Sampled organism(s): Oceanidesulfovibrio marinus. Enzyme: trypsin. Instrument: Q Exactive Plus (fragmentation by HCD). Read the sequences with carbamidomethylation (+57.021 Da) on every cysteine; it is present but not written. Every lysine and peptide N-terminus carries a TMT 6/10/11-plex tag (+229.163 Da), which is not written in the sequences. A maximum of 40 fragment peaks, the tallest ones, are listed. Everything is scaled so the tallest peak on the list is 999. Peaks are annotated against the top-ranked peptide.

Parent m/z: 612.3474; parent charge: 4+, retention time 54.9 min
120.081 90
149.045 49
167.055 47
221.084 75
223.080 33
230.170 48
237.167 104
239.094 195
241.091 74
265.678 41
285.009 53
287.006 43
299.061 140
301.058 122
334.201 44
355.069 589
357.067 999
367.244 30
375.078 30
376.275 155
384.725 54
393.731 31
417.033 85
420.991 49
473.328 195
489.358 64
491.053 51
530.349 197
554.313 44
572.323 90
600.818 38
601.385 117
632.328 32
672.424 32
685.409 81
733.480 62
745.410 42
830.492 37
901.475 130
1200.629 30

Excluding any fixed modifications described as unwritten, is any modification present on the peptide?
No modifications to list.

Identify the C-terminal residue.
The residue is lysine (K).

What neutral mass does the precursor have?
Mass (neutral) 2445.360 Da, computed as (m/z − 1.00728) × 4.

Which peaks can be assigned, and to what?
376.28,y1
473.33,y2
237.17,y2^2
530.35,y3
265.68,y3^2
601.39,y4
672.42,y5
830.49,y7
572.32,b4
685.41,b5
901.48,b7
1200.63,b10
554.31,b4-18
120.08,immonium F
230.17,cleaved tag

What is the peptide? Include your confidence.
1. TGPSLTDLEGVFVAGTAAGPK (almost certain)

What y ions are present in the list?
y1, y2, y3, y4, y5 and y7.